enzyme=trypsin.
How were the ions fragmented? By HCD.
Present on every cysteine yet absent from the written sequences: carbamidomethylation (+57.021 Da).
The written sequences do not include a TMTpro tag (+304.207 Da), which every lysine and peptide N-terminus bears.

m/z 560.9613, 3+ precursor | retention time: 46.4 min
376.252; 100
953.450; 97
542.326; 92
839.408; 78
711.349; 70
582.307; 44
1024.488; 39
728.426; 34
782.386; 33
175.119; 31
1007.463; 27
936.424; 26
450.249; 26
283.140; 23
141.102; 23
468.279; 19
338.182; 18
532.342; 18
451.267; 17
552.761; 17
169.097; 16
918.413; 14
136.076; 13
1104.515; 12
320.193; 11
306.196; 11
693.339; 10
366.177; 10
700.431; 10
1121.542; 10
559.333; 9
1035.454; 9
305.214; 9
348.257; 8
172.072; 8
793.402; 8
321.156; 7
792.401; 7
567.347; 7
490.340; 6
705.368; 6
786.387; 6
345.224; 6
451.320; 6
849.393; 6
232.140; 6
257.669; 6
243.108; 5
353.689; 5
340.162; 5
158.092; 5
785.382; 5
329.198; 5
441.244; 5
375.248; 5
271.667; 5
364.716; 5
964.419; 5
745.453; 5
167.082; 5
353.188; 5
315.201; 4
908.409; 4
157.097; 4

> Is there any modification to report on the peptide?
No.

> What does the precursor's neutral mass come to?
Multiplying (m/z − 1.00728) by 3 gives a neutral mass of 1679.862 Da.

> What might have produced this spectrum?
APSPANGAEMLYR, probability 99%

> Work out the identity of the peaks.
{"136.08": "imm(Y)", "141.10": "int(PA-CO)", "158.09": "y1-NH3+", "169.10": "int(PA)", "172.07": "int(NG)", "175.12": "y1+", "243.11": "int(ANG)", "283.14": "y4-NH3++", "305.21": "intact tag", "321.16": "y2-NH3+", "338.18": "y2+", "340.16": "int(PANG)", "348.26": "a1+", "376.25": "b1+", "451.27": "y3+", "532.34": "a3+", "542.33": "b3-H2O+", "552.76": "y10-NH3++", "582.31": "y4+", "693.34": "y5-H2O+", "700.43": "a5+", "711.35": "y5+", "728.43": "b5+", "782.39": "y6+", "839.41": "y7+", "936.42": "y8-NH3+", "953.45": "y8+", "1007.46": "y9-NH3+", "1024.49": "y9+", "1104.52": "y10-NH3+", "1121.54": "y10+"}

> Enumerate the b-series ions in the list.
b1 and b5.

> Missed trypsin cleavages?
No, none.

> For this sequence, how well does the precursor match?
The calculated m/z comes out at 560.9615, for an error of -0.3 ppm.

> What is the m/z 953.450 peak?
The ion at m/z 953.450 is y8+, corresponding to the last 8 residues (NGAEMLYR), charge 1+.